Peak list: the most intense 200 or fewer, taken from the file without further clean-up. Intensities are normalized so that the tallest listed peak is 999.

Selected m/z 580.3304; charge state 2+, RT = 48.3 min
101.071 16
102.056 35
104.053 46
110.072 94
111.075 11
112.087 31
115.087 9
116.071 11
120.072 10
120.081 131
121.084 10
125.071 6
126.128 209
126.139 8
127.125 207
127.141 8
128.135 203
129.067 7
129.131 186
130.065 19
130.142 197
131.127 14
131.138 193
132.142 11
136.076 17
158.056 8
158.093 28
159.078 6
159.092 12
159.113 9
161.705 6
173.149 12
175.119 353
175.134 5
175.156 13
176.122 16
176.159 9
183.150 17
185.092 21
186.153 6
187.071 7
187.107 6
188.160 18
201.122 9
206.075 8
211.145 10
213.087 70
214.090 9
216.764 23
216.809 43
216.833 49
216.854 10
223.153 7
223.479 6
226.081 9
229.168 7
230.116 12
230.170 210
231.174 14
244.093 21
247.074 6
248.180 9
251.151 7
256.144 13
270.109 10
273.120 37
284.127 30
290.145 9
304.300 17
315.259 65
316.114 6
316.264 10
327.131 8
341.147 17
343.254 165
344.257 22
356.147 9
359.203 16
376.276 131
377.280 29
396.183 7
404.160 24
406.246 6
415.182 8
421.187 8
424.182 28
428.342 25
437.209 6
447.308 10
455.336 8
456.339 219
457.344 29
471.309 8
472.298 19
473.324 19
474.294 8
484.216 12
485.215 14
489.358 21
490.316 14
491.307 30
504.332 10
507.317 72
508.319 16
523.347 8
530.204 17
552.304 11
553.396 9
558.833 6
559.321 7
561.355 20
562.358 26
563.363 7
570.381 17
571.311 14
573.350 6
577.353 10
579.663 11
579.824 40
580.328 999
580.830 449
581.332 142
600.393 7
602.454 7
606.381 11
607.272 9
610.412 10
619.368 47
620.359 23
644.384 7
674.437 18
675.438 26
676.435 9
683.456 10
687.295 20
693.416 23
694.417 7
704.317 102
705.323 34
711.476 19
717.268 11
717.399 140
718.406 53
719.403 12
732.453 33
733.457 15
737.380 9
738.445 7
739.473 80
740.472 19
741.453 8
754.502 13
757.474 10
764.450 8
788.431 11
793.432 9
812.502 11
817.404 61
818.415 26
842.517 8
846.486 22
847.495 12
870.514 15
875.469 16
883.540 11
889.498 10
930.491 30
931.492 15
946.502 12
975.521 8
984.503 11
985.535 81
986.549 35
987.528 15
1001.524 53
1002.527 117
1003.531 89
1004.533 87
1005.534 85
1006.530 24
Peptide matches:
- [+229.1629]-LLPWMDR (prob. 0.99)
PTMs: a TMT 6/10/11-plex tag on the N-terminus; Elemental formula: C51[13C]4H87N12[15N]O12S; Explained intensity: 62%; Bond coverage: 6 of 6; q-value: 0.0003; Source protein: Transcobalamin-2 (Tcn2, Q9R0D6); Location: 38-44; Protein's organism: Rattus norvegicus; Order taken from the database: none
Peaks accounted for: p²⁺ (580.33) | p²⁺ iso1 (580.83) | y(1) (175.12) | b(2) (456.34) | intact tag (230.17) | reporter (126.13) | reporter (127.13) | reporter (128.14) | reporter (130.14) | reporter (131.14) | reporter (129.13) | b(1) (343.25) | p²⁺ iso2 (581.33) | y(5) (704.32) | b(6) (985.54) | b(4) (739.47) | a(1) (315.26) | y(6) (817.40) | Imm-M (104.05) | y(2)-NH3 (273.12) | y(5) iso1 (705.32) | Imm-R-NH3 (112.09) | b(2) iso1 (457.34) | y(1)-NH3 (158.09) | a(2) (428.34) | y(3)-NH3 (404.16) | b(1) iso1 (344.26) | y(5)-NH3 (687.30) | a(4) (711.48) | b(4) iso1 (740.47) | int. PWMD (530.20) | y(1) iso1 (176.12) | b(5) (870.51) | intact tag iso1 (231.17) | Imm-W (159.09) | reporter iso1 (132.14) | a(1) iso1 (316.26) | y(2) (290.15) | b(3) (553.40) | y(4) (607.27) | int. PWM (415.18) | a(5) (842.52) | y(3) (421.19)

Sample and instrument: The sample under study is from Rattus norvegicus. Sample details: material: adenohypophysis; multiplexed conditions: negative control and GnRH (gonadorelin) treated. Digestion was done with trypsin. How were the spectra acquired? On Q Exactive HF, using HCD.